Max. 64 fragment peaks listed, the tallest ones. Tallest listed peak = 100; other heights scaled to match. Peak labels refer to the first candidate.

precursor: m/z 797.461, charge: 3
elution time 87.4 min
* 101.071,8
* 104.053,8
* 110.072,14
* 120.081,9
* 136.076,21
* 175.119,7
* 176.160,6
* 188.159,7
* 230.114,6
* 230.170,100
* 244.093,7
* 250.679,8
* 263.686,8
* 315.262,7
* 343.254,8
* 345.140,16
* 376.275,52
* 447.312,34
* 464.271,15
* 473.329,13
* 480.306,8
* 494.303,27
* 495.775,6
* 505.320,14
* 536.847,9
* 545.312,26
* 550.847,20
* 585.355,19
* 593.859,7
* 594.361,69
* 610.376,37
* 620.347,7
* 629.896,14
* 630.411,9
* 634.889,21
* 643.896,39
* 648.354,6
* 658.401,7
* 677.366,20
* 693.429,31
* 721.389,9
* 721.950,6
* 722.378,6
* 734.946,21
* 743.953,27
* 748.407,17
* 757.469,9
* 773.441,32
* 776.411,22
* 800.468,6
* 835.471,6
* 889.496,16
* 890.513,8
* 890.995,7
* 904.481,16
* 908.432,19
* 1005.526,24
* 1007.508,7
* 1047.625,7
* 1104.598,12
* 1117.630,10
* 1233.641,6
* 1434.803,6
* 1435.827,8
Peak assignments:
376.275: y1+
447.312: y2+
610.376: y3+
773.441: y4+
904.481: y5+
1005.526: y6+
1104.598: y7+
494.303: b6++
550.847: b7++
594.361: b8++
643.896: b9++
693.429: b10++
743.953: b11++
585.355: b8-H2O++
634.889: b9-H2O++
734.946: b11-H2O++
800.468: b12-H2O++
101.071: imm Q
104.053: imm M
136.076: imm Y
230.170: intact tag
Best match: (+229.16)-GK(+229.16)GQGTLSVVTMYYAK(+229.16)
Conf.: very high, 99%
Modified residues: a TMT 6/10/11-plex tag on the N-terminus, a TMT 6/10/11-plex tag on K2 and a TMT 6/10/11-plex tag on K16
Calculated mass: 2389.3648 Da
Backbone bonds with an ion: 10 of 15
Probably mixed in: (+229.16)-LSDIVIGQC(+57.02)K(+229.16) [z=2] - b3+ 545.312, b4+ 658.401, y4+ 721.389, b5+ 757.469

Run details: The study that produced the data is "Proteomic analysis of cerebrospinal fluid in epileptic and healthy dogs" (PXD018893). Sample from Canis lupus familiaris. Experimental condition: material: cerebrospinal fluid. The proteins had been digested by trypsin. Acquisition was done on Q Exactive Plus.